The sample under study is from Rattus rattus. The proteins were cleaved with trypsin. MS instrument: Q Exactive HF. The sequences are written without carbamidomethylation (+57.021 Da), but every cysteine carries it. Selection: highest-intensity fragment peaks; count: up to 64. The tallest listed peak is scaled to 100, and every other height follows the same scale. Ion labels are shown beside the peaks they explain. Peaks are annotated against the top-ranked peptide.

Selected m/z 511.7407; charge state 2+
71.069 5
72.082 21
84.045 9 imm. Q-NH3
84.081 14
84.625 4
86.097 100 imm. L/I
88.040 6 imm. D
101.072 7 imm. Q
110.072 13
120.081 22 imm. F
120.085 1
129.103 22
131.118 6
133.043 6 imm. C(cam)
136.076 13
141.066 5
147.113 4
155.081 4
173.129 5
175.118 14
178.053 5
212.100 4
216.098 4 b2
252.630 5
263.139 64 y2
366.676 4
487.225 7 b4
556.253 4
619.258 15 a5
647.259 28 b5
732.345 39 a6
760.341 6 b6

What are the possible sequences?
1) SQRDCIPF (prob. 0.95)